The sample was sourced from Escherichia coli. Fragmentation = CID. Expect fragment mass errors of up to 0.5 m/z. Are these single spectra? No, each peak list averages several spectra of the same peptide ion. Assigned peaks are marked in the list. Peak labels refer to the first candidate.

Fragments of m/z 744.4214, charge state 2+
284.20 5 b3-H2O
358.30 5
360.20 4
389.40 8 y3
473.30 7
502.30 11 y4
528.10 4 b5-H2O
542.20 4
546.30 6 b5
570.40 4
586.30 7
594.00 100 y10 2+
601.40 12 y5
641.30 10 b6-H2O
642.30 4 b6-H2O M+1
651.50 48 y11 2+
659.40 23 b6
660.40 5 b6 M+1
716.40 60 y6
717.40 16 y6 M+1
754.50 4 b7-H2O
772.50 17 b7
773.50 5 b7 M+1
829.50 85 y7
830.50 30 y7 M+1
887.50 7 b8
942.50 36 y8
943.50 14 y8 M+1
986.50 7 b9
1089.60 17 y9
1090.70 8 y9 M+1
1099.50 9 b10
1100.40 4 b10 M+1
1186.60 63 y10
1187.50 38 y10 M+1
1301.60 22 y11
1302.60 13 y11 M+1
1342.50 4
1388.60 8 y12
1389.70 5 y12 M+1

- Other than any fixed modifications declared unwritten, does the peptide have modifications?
  Modifications to report: none.

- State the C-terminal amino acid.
  K = lysine.

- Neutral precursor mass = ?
  First m/z − 1.00728, then × 2: 1486.828 Da.

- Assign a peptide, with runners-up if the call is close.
  VSDPFLLDVILEK (0.99)

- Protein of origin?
  Uncharacterized protein YciW (yciW, P76035), residues 35 to 47.